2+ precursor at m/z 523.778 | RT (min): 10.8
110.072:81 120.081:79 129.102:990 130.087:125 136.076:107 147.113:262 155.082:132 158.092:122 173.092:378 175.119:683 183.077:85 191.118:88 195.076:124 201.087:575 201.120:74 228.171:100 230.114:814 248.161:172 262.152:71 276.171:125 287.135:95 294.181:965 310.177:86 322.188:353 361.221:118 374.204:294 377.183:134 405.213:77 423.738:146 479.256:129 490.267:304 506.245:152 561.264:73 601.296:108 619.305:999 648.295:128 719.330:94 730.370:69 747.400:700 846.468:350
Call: AEVKEEVSR
How sure: 99%
Mods: none
Molecular formula: C43H75N13O17
Theoretical neutral mass: 1045.5404 Da
Explained intensity: 50%
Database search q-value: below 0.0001
Order not fixed by the main ion series: A1-E2
Labelled peaks: y1 (175.119); y2 (262.152); y3 (361.221); y4 (490.267); y5 (619.305); y6 (747.400); y6++ (374.204); y7 (846.468); y7++ (423.738); b2 (201.087); y1-NH3 (158.092); y5-H2O (601.296); y6-NH3 (730.370); y8-H2O++ (479.256); b2-H2O (183.077); a2 (173.092); int VK (228.171)

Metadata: The sample was prepared from Moorella thermoacetica ATCC 39073. Sample details: strain: ATCC 39073. Protease for the digest: trypsin. Precursors were fragmented using HCD; instrument: Orbitrap Fusion Lumos.